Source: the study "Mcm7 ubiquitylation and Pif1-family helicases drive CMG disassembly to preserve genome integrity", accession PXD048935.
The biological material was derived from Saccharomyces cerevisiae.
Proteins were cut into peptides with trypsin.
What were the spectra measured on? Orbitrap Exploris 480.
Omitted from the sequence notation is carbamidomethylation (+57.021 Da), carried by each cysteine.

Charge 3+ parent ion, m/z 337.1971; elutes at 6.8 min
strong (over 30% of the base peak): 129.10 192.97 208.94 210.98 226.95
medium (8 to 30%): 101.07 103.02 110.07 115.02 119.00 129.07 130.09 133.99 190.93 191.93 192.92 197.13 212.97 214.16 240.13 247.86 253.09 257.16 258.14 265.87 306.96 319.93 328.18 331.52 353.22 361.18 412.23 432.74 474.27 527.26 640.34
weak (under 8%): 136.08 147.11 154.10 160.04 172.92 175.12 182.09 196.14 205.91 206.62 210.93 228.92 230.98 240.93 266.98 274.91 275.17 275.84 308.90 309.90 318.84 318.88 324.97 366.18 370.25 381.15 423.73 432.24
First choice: KQILDHQK (99%)
Modified residues: none; Calculated mass: 1008.5716 Da; Error: -2.1 ppm; Cleavages seen: 6 of 7; From protein: Mediator of replication checkpoint protein 1 (MRC1, P25588); Residues: 482-489
Assigned peaks:
mz,ion
129.10,y1-H2O+
110.07,immonium H
240.13,b2-NH3+
640.34,y5+
101.07,immonium Q
527.26,y4+
130.09,y1-NH3+
257.16,b2+
412.23,y3+
258.14,y2-NH3+
432.74,y7-NH3++
353.22,b3-NH3+
331.52,precursor-NH3+++
206.62,y3++
370.25,b3+
147.11,y1+
432.24,b7++
423.73,b7-NH3++
275.17,y2+